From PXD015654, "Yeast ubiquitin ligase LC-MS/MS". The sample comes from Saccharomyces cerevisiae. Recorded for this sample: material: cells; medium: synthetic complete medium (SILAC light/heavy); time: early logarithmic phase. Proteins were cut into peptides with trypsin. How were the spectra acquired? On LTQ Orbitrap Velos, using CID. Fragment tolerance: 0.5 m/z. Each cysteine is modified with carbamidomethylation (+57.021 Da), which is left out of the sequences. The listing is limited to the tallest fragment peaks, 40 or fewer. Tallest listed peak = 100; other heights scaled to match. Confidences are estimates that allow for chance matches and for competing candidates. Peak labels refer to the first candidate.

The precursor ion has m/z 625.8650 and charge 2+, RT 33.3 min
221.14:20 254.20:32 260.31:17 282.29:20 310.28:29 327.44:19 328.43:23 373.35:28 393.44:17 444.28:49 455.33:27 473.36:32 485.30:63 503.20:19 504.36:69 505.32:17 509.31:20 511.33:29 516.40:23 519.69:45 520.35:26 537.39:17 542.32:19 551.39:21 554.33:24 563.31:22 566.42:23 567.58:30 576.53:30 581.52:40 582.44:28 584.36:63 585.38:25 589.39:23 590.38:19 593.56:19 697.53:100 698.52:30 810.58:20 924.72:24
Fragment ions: 310.28 -> b3-NH3, 485.30 -> y4, 519.69 -> y9(2+), 537.39 -> b5-NH3, 554.33 -> b5, 576.53 -> y10(2+), 584.36 -> y5, 585.38 -> y5 iso1, 697.53 -> y6, 698.52 -> y6 iso1, 810.58 -> y7
What it could be:
- VLNNLIVSHNK, probability 0.99
Mods: none | Formula: C55H95N17O16 | Calculated monoisotopic mass: 1249.7143 Da | Intensity explained: 37% | Cleavages seen: 6 of 10 | From protein: Transcriptional activator/repressor MOT3 (MOT3, P54785) | Location: 480-490 | Order not shown by the fragments: S8-K11